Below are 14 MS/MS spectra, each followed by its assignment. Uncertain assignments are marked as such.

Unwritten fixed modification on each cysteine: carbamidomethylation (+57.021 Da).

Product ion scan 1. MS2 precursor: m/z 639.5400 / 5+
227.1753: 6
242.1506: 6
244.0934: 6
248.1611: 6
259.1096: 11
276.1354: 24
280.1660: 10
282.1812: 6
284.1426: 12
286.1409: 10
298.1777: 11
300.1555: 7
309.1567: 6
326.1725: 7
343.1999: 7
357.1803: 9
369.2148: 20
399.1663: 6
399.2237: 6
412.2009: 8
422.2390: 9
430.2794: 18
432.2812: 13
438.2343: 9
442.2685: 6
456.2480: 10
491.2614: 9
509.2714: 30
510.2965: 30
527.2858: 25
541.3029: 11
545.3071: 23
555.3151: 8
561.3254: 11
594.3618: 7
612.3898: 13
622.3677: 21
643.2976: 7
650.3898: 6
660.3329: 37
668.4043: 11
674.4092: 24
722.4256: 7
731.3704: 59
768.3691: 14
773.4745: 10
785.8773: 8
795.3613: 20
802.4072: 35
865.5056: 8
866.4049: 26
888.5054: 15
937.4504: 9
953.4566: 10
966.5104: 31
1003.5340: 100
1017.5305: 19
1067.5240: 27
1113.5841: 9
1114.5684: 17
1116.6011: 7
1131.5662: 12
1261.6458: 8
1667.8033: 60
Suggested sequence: ALPTVASVLYDAVLLPPGGLDSGNAAADDAALR 0.90
From protein: Catalase (katE, A0ABY3ZCM1) | Protein positions: 587-619 | Observed mass: 3192.664 Da
Ion assignments: {"280.1660": "internal-PTV-H2O", "282.1812": "b3", "286.1409": "internal-DAV", "298.1777": "internal-PTV", "309.1567": "internal-PPGG", "357.1803": "y7-H2O++", "369.2148": "internal-PTVA", "399.2237": "internal-DAVL", "422.2390": "internal-PPGGL", "430.2794": "y4", "456.2480": "internal-PTVAS", "545.3071": "y5", "555.3151": "internal-PTVASV", "660.3329": "y6", "731.3704": "y7", "785.8773": "y17++", "802.4072": "y8", "1667.8033": "y18"}

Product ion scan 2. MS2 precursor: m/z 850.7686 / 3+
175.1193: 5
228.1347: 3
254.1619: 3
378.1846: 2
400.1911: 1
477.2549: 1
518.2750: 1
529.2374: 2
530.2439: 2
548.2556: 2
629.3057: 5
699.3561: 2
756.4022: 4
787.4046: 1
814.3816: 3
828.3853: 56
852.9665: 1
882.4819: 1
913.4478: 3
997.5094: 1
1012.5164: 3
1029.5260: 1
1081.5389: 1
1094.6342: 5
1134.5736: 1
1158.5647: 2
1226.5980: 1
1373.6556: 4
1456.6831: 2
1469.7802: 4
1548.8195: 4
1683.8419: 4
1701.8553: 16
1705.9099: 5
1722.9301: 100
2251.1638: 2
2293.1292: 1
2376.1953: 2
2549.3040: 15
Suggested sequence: ALDEAGRDPRPYDIVLLHTGADR 0.90
From protein: Kynurenine formamidase (kynB, A0ABY3YT93) | Protein positions: 123-145 | Observed mass: 2549.284 Da
Ion assignments: {"175.1193": "y1", "254.1619": "internal-PR", "400.1911": "y4-H2O", "629.3057": "internal-PRPYD", "828.3853": "b8", "852.9665": "y15-H2O++", "882.4819": "y8", "1081.5389": "b10", "1094.6342": "y10", "1456.6831": "b13", "1469.7802": "y13", "1705.9099": "y15-NH3", "1722.9301": "y15", "2251.1638": "y20", "2376.1953": "b22"}

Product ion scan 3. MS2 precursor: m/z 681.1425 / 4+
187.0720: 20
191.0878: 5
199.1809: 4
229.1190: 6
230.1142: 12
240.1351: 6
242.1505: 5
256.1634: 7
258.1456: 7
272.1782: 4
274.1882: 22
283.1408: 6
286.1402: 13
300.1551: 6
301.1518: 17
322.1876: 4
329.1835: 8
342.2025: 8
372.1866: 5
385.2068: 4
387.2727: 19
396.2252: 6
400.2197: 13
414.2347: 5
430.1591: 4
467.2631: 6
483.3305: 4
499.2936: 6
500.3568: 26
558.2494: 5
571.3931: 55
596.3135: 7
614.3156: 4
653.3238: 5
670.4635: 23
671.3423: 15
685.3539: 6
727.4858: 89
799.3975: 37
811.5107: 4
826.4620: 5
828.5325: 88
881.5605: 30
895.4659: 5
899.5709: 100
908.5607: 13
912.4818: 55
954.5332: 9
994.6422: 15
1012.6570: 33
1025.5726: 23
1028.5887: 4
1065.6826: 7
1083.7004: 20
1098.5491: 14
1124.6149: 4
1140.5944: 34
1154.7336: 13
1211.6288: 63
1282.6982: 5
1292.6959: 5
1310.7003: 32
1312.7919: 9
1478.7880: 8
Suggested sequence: GEQDKLQLLDAVVSAAAIATGVALLVR 0.99
From protein: DUF4235 domain-containing protein (SRIMR7_11740, A0ABY3YXP4) | Protein positions: 41-67 | Observed mass: 2720.541 Da
Ion assignments: {"187.0720": "b2", "229.1190": "internal-LD", "230.1142": "internal-SAA", "240.1351": "internal-VSA-H2O", "242.1505": "internal-LQ", "258.1456": "internal-VSA", "274.1882": "y2", "286.1402": "internal-DAV", "300.1551": "internal-LDA", "301.1518": "internal-SAAA", "329.1835": "internal-VSAA", "342.2025": "internal-LLD", "372.1866": "internal-QDK", "385.2068": "internal-DAVV", "387.2727": "y3", "430.1591": "b4", "483.3305": "y4-NH3", "500.3568": "y4", "558.2494": "b5", "571.3931": "y5", "653.3238": "b6-H2O", "670.4635": "y6", "671.3423": "b6", "727.4858": "y7", "799.3975": "b7", "811.5107": "y8-NH3", "828.5325": "y8", "881.5605": "y9-H2O", "899.5709": "y9", "912.4818": "b8", "994.6422": "y10-H2O", "1012.6570": "y10", "1025.5726": "b9", "1065.6826": "y11-H2O", "1083.7004": "y11", "1140.5944": "b10", "1154.7336": "y12", "1211.6288": "b11", "1282.6982": "a12", "1292.6959": "b12-H2O", "1310.7003": "b12", "1312.7919": "y14", "1478.7880": "b14-H2O"}

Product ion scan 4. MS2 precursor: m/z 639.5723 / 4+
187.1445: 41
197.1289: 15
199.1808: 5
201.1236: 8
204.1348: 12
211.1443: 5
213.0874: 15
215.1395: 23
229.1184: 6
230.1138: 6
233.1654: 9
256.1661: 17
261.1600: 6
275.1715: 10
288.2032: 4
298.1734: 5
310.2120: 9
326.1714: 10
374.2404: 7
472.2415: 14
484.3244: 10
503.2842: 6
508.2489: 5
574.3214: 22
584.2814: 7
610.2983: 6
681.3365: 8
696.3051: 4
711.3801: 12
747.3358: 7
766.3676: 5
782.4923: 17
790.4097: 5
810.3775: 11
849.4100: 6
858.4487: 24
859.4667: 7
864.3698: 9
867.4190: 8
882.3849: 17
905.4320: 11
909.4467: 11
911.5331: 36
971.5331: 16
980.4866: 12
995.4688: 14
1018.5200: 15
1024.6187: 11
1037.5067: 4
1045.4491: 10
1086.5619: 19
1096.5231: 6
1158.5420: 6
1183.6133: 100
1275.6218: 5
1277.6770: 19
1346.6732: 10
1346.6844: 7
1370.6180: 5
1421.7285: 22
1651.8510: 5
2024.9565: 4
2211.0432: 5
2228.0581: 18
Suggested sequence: LTIWGNHSATQYPDIFHAEVAGK 0.99
From protein: Malate dehydrogenase (mdh1, A0ABY3Z0G5) | Protein positions: 182-204 | Observed mass: 2554.260 Da
Ion assignments: {"187.1445": "a2", "197.1289": "b2-H2O", "201.1236": "internal-DI-CO", "204.1348": "y2", "213.0874": "internal-PD", "215.1395": "b2", "229.1184": "internal-DI", "230.1138": "internal-TQ", "233.1654": "internal-IF-CO", "261.1600": "internal-IF", "275.1715": "y3", "310.2120": "b3-H2O", "326.1714": "internal-PDI", "374.2404": "y4", "503.2842": "y5", "574.3214": "y6", "610.2983": "internal-PDIFH", "681.3365": "y19+++", "711.3801": "y7", "858.4487": "y8", "971.5331": "y9", "1086.5619": "y10", "1183.6133": "y11", "1346.6732": "y12", "2024.9565": "y19-NH3", "2211.0432": "y20-NH3", "2228.0581": "y20"}

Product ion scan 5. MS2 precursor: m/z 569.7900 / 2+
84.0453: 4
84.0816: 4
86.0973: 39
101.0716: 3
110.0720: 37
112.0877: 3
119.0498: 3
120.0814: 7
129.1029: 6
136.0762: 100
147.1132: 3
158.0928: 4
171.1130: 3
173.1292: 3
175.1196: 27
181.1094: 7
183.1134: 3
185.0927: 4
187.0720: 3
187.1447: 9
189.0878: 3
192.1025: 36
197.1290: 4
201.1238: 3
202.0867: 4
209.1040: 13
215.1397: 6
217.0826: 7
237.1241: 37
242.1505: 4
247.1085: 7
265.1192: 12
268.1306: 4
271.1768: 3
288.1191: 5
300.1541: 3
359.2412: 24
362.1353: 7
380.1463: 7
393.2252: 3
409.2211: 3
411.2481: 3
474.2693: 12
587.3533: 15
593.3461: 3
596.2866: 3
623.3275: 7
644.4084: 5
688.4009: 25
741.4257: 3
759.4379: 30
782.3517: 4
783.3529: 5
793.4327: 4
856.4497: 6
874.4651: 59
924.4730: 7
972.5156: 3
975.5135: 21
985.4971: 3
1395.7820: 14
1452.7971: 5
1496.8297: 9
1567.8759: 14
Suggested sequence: YTDATLDALR 0.99
From protein: Latex clearing protein (lcp, A0ABY3YU38) | Protein positions: 12-21 | Observed mass: 1137.565 Da
Ion assignments: {"86.0973": "imm(L/I)", "112.0877": "imm(R-NH3)", "136.0762": "imm(Y)", "158.0928": "y1-NH3", "175.1196": "y1", "187.0720": "internal-DA", "187.1447": "internal-TL-CO", "189.0878": "internal-TD-CO", "197.1290": "internal-TL-H2O", "215.1397": "internal-TL", "217.0826": "internal-TD", "237.1241": "a2", "247.1085": "b2-H2O", "265.1192": "b2", "271.1768": "y2-NH3", "288.1191": "internal-TDA", "300.1541": "internal-LDA", "359.2412": "y3", "362.1353": "b3-H2O", "380.1463": "b3", "474.2693": "y4", "587.3533": "y5", "688.4009": "y6", "741.4257": "y7-H2O", "759.4379": "y7", "856.4497": "y8-H2O", "874.4651": "y8", "975.5135": "y9"}

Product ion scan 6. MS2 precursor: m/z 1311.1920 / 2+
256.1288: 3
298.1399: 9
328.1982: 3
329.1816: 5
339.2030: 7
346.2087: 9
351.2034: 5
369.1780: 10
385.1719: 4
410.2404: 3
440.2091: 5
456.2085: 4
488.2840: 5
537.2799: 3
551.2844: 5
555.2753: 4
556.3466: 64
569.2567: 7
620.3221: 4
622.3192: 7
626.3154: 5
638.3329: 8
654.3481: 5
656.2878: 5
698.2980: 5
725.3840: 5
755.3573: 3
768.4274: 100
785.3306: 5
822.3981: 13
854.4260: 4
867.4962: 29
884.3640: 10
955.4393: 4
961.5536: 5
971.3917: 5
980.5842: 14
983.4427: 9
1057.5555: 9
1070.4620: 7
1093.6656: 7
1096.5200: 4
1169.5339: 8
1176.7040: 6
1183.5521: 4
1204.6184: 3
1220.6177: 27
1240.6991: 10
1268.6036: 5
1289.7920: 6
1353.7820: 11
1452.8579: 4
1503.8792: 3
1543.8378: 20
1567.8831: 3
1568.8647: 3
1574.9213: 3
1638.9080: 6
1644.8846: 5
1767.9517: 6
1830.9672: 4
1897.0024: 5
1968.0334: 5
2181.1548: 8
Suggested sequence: VVSPAEAAEEADVIM(+15.99)ILVPDPIQAK 0.99
From protein: Ketol-acid reductoisomerase (NADP(+)) (ilvC, A0ABY3YYL1) | Protein positions: 64-88 | Observed mass: 2620.369 Da
Ion assignments: {"256.1288": "internal-SPA", "298.1399": "internal-PAE", "328.1982": "y3-H2O", "329.1816": "y3-NH3", "339.2030": "internal-PIQ", "346.2087": "y3", "369.1780": "internal-PAEA", "385.1719": "internal-SPAE", "410.2404": "internal-PIQA", "551.2844": "internal-PDPIQ", "556.3466": "y5", "569.2567": "internal-PAEAAE", "622.3192": "internal-PDPIQA", "654.3481": "b7", "725.3840": "b8", "768.4274": "y7", "854.4260": "b9", "867.4962": "y8", "980.5842": "y9", "1093.6656": "y10", "1169.5339": "b12", "1176.7040": "y11-CH4SO", "1240.6991": "y11", "1268.6036": "b13", "1289.7920": "y12-CH4SO", "1353.7820": "y12", "1452.8579": "y13", "1503.8792": "y14-CH4SO", "1567.8831": "y14", "1574.9213": "y15-CH4SO", "1638.9080": "y15", "1767.9517": "y16", "1897.0024": "y17", "1968.0334": "y18"}

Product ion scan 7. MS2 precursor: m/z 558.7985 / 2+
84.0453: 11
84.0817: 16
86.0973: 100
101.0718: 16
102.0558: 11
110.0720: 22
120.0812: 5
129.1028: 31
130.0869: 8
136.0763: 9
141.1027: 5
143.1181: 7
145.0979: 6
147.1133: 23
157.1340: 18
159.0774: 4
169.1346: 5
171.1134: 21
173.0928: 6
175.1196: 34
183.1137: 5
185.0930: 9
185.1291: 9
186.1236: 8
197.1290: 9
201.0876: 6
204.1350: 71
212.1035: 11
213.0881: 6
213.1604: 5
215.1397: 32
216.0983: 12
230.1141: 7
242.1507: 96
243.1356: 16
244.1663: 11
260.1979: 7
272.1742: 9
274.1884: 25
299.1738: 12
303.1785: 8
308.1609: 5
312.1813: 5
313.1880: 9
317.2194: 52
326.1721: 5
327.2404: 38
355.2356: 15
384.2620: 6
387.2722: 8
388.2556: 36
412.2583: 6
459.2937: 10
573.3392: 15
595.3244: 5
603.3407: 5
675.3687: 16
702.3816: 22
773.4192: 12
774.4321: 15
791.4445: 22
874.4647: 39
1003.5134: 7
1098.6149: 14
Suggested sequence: LETAEADIVR 0.99
From protein: Valine--tRNA ligase (valS, A0ABY3Z8G7) | Protein positions: 861-870 | Observed mass: 1115.582 Da
Ion assignments: {"84.0453": "imm(E-H2O)", "86.0973": "imm(L/I)", "102.0558": "imm(E)", "175.1196": "y1", "215.1397": "a2", "243.1356": "b2", "274.1884": "y2", "326.1721": "b3-H2O", "387.2722": "y3", "573.3392": "y5", "702.3816": "y6", "773.4192": "y7", "874.4647": "y8", "1003.5134": "y9"}

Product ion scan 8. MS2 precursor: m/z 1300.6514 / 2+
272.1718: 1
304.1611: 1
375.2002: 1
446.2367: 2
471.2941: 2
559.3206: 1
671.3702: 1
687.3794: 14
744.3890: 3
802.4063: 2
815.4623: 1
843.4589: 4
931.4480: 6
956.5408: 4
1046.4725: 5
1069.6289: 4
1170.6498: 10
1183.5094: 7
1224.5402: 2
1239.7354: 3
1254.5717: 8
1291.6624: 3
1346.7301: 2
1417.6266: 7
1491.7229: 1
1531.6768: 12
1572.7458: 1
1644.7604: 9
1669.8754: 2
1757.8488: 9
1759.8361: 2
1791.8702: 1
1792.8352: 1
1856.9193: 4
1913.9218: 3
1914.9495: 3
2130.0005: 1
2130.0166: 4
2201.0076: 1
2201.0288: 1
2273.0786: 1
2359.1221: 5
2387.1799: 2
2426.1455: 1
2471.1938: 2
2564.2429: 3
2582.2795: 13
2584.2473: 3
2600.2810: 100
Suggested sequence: KLSAAGSEVLLNYAHDEDGALAAER 0.99
From protein: Enoyl-[acyl-carrier-protein] reductase (NADPH) FabL (fabL1, A0ABY3YTR7) | Protein positions: 31-55 | Observed mass: 2599.288 Da
Ion assignments: {"304.1611": "y2", "375.2002": "y3", "446.2367": "y4", "471.2941": "b5", "559.3206": "y5", "687.3794": "y7", "744.3890": "b8", "802.4063": "y8", "815.4623": "a9", "843.4589": "b9", "931.4480": "y9", "956.5408": "b10", "1046.4725": "y10", "1069.6289": "b11", "1254.5717": "y12", "1346.7301": "b13", "1417.6266": "y13", "1531.6768": "y14", "1644.7604": "y15", "1757.8488": "y16", "1856.9193": "y17", "1913.9218": "b18", "2130.0166": "y20", "2201.0288": "y21", "2359.1221": "y23", "2600.2810": "precursor"}

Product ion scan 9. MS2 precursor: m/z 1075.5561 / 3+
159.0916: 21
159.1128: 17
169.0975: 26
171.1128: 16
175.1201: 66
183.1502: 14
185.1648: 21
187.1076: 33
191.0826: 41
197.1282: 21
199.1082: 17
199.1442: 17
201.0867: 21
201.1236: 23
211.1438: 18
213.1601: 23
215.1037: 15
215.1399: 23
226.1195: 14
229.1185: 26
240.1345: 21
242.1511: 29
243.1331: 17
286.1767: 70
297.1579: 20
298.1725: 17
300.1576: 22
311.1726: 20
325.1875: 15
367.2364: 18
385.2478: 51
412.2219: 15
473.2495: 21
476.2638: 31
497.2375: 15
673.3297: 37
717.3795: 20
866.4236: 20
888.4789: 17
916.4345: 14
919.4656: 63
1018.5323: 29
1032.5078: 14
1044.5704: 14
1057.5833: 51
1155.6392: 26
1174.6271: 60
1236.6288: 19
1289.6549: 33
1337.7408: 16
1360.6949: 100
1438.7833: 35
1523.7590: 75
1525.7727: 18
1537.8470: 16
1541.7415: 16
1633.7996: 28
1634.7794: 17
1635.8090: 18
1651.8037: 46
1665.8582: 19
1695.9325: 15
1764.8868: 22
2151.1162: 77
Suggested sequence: LTAGAQMNEGIVSAELGLAGWPAVAEESIIAR 0.60; or LGLTVERDGTLTLHVPDGCGAQRVEEFVR 0.15; or another sequence or form 0.25
More than one peptide fits the precursor and some of the fragments.
Observed mass: 3223.646 Da
Ion assignments (first sequence): {"159.0916": "imm(W)", "175.1201": "y1", "197.1282": "b2-H2O", "215.1399": "b2", "286.1767": "b3", "325.1875": "b4-H2O", "673.3297": "b7", "888.4789": "y8", "1155.6392": "y11"}

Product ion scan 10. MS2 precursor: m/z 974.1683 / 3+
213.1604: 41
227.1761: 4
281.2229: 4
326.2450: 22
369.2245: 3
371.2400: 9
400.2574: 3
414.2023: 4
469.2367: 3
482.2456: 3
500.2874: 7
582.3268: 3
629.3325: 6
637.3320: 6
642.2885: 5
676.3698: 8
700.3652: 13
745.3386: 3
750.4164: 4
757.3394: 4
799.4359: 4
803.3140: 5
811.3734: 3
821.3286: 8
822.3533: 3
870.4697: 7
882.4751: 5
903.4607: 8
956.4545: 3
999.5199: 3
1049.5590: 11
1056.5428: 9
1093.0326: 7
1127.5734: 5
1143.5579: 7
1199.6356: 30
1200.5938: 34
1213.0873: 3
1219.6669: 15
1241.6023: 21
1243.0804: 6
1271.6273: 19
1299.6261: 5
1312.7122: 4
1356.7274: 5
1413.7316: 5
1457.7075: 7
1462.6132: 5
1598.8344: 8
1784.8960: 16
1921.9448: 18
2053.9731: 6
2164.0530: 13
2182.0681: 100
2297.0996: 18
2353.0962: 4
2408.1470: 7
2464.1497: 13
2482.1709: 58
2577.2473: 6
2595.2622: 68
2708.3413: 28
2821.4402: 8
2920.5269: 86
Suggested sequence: VLILGQDPYHGEGQGHGLCFSVRPGVK 0.99
From protein: Uracil-DNA glycosylase (ung2, A0ABY3ZB94) | Protein positions: 59-85 | Observed mass: 2919.483 Da
Ion assignments: {"213.1604": "b2", "227.1761": "internal-LI", "326.2450": "b3", "400.2574": "y4", "414.2023": "internal-LGQD", "1049.5590": "y9", "1213.0873": "y22++", "1219.6669": "y11", "1241.6023": "y23++", "1356.7274": "y12", "1598.8344": "y15", "1784.8960": "y17", "1921.9448": "y18", "2164.0530": "y20-H2O", "2182.0681": "y20", "2297.0996": "y21", "2408.1470": "y22-NH3", "2464.1497": "y23-H2O", "2482.1709": "y23", "2577.2473": "y24-H2O", "2595.2622": "y24", "2708.3413": "y25", "2821.4402": "y26"}

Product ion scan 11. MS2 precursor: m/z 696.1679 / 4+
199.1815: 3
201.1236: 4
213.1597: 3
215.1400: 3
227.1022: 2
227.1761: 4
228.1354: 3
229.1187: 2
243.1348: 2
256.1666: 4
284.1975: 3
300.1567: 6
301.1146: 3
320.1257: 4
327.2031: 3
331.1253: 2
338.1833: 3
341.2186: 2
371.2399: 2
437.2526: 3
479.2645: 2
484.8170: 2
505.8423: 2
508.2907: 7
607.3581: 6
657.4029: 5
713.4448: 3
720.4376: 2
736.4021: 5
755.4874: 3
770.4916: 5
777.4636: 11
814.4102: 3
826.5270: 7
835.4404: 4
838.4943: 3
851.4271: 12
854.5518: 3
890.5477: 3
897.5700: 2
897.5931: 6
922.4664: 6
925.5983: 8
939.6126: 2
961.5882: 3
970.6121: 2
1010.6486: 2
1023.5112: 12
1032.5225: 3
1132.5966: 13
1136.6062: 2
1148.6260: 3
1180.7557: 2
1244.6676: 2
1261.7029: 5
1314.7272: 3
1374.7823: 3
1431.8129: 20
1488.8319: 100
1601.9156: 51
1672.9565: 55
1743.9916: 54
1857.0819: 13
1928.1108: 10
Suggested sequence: YRPMRLMALAAVLIAVSLASLVPLGR 0.35; or another sequence or form 0.65
Observed mass: 2780.642 Da
Ion assignments: {"371.2399": "y7++", "925.5983": "y9", "1132.5966": "b9", "1857.0819": "b17"}

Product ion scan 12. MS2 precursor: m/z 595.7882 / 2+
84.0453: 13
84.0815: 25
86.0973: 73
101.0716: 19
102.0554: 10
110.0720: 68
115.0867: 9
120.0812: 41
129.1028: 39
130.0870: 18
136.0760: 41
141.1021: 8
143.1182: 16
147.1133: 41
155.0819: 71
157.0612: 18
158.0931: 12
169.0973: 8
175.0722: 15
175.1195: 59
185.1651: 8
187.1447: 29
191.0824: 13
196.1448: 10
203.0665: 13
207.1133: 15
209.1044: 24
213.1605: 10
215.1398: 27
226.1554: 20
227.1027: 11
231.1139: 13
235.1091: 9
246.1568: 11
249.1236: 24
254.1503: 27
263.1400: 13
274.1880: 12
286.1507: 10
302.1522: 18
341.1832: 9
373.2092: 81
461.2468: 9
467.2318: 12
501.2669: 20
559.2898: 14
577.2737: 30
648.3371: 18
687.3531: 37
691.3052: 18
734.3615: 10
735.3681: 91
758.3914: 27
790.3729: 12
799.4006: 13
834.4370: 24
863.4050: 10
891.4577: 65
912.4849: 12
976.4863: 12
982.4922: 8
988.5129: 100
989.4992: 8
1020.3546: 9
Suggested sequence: SDPGVSFGAPEK 0.99
From protein: Acyl-CoA dehydrogenase (acdA6, A0ABY3ZAD0) | Protein positions: 178-189 | Observed mass: 1189.562 Da
Ion assignments: {"84.0453": "imm(E-H2O)", "84.0815": "imm(K-NH3)", "102.0554": "imm(E)", "120.0812": "imm(F)", "129.1028": "y1-H2O", "130.0870": "y1-NH3", "147.1133": "y1", "175.0722": "a2", "203.0665": "b2", "254.1503": "internal-PGV", "341.1832": "internal-PGVS", "373.2092": "y3", "501.2669": "y5", "648.3371": "y6", "735.3681": "y7", "834.4370": "y8", "891.4577": "y9", "988.5129": "y10"}

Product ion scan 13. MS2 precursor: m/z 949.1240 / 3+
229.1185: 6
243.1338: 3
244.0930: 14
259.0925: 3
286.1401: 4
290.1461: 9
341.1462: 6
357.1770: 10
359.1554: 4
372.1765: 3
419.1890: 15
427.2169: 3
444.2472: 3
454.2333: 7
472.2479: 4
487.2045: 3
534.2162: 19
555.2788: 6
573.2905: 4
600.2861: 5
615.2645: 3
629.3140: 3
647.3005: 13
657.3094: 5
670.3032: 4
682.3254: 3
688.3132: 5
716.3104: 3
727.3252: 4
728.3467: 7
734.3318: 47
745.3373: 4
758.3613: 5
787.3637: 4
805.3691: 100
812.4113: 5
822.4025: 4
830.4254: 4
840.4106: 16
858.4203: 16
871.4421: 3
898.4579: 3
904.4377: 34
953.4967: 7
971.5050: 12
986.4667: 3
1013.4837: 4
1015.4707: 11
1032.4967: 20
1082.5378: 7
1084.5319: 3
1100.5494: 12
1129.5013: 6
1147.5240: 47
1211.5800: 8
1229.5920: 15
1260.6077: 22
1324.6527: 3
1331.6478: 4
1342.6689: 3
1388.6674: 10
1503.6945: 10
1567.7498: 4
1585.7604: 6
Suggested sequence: AGTELTDGLLEELDGALDQVASLDEDR 0.99
From protein: NAD-specific glutamate dehydrogenase (gdhB2, A0ABY3Z564) | Protein positions: 760-786 | Observed mass: 2844.350 Da
Ion assignments: {"229.1185": "internal-LD", "243.1338": "internal-EL", "244.0930": "internal-DQ", "259.0925": "internal-EE", "286.1401": "internal-DGL", "290.1461": "y2", "341.1462": "b4-H2O", "357.1770": "internal-LDQ", "359.1554": "b4", "372.1765": "internal-LEE", "419.1890": "y3", "454.2333": "b5-H2O", "487.2045": "internal-EELD", "534.2162": "y4", "555.2788": "b6-H2O", "573.2905": "b6", "647.3005": "y5", "670.3032": "b7-H2O", "688.3132": "b7", "727.3252": "b8-H2O", "734.3318": "y6", "745.3373": "b8", "787.3637": "y7-H2O", "805.3691": "y7", "830.4254": "a9", "840.4106": "b9-H2O", "858.4203": "b9", "904.4377": "y8", "953.4967": "b10-H2O", "971.5050": "b10", "1015.4707": "y9-NH3", "1032.4967": "y9", "1082.5378": "b11-H2O", "1100.5494": "b11", "1147.5240": "y10", "1211.5800": "b12-H2O", "1229.5920": "b12", "1260.6077": "y11", "1324.6527": "b13-H2O", "1331.6478": "y12", "1342.6689": "b13", "1388.6674": "y13", "1503.6945": "y14", "1567.7498": "b16-H2O", "1585.7604": "b16"}

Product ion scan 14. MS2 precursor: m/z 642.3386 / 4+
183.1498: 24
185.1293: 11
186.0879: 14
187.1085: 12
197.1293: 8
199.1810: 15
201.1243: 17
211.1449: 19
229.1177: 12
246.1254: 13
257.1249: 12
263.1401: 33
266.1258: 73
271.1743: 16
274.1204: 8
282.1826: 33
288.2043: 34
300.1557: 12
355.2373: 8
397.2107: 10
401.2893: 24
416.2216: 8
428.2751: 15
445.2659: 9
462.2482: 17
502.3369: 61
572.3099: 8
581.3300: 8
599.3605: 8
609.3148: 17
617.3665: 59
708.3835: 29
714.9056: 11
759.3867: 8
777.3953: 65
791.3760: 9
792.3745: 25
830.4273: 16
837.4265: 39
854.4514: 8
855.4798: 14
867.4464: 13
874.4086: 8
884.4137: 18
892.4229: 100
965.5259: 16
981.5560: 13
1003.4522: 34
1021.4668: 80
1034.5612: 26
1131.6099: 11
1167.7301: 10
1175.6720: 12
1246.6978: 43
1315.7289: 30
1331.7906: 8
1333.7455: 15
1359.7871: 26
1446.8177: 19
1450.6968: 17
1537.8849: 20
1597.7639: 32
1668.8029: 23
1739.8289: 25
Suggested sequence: AGHPVFVEKPLAISVEDCDTILR 0.99
From protein: Oxidoreductase YteT (yteT, A0ABY3YW95) | Protein positions: 89-111 | Observed mass: 2565.325 Da
Ion assignments: {"183.1498": "internal-PL-CO", "185.1293": "internal-LA", "187.1085": "internal-SV", "197.1293": "internal-PV", "201.1243": "internal-IS", "211.1449": "internal-PL", "229.1177": "internal-VE", "266.1258": "b3", "271.1743": "y2-NH3", "282.1826": "internal-PLA", "288.2043": "y2", "401.2893": "y3", "462.2482": "b5", "502.3369": "y4", "572.3099": "internal-PVFVE", "609.3148": "b6", "617.3665": "y5", "708.3835": "b7", "714.9056": "b14-H2O++", "759.3867": "y6-H2O", "777.3953": "y6", "837.4265": "b8", "874.4086": "y7-H2O", "892.4229": "y7", "965.5259": "b9", "1003.4522": "y8-H2O", "1021.4668": "y8", "1175.6720": "b11", "1246.6978": "b12", "1331.7906": "a13", "1359.7871": "b13", "1446.8177": "b14"}

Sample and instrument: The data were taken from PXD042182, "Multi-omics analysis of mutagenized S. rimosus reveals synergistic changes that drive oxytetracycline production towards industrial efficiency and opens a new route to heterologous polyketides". Sample from Streptomyces rimosus subsp. rimosus. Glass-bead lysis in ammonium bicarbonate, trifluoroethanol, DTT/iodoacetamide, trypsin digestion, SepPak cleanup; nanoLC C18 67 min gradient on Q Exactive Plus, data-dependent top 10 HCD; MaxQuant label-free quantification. Protease for the digest: trypsin. The software merged each recognised isotope cluster into one peak at charge 1.